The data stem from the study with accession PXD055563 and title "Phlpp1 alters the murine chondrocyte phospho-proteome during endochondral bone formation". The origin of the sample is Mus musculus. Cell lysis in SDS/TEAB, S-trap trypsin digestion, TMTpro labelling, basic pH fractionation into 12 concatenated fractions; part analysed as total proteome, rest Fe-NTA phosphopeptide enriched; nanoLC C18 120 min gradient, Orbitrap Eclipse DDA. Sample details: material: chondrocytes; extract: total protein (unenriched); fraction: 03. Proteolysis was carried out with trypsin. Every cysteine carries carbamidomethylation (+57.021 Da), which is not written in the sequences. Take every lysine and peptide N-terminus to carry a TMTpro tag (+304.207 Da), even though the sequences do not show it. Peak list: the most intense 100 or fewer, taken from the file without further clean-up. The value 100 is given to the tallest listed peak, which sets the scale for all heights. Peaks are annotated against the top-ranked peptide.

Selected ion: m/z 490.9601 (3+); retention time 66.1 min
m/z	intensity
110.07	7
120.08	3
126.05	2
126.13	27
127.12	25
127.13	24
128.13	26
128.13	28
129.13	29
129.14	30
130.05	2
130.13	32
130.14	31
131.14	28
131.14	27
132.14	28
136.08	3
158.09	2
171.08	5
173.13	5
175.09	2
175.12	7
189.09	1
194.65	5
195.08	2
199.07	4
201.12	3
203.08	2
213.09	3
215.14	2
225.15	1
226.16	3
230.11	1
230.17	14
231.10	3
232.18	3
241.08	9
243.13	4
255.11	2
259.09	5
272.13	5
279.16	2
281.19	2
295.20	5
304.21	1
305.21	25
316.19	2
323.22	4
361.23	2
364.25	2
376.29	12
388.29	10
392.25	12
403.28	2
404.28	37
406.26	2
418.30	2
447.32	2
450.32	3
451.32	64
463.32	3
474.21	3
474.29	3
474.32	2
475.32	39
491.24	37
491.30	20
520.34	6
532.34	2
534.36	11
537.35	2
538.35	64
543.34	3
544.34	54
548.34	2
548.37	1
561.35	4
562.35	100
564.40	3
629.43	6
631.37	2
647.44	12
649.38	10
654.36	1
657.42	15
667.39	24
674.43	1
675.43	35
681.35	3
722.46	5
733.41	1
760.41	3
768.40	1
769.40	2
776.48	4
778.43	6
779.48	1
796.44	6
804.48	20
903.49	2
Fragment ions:
  451.32 y_1
  226.16 y_1(2+)
  538.35 y_2
  667.39 y_3
  796.44 y_4
  404.28 b_1
  475.32 b_2
  562.35 b_3
  675.43 b_4
  804.48 b_5
  520.34 y_2-18
  649.38 y_3-18
  778.43 y_4-18
  544.34 b_3-18
  657.42 b_4-18
  376.29 a_1
  447.32 a_2
  534.36 a_3
  647.44 a_4
  776.48 a_5
  173.13 internal SL-28
  201.12 internal SL
  215.14 internal LE-28
  231.10 internal EE-28
  241.08 internal EE-18
  243.13 internal LE
  259.09 internal EE
  305.21 intact tag
  126.13 tag reporter
  127.12 tag reporter
  127.13 tag reporter
  128.13 tag reporter
  128.13 tag reporter
  129.13 tag reporter
  129.14 tag reporter
  130.13 tag reporter
  130.14 tag reporter
  131.14 tag reporter
  131.14 tag reporter
  132.14 tag reporter
Best hit: VASLEESK
Chance of being right: 0.99
Precursor mass error: -0.1 ppm
Share of listed intensity explained: 79%
Bonds covered: 7 of 7
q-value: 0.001
Protein's organism: Mus musculus
Residues whose order the peaks leave open: none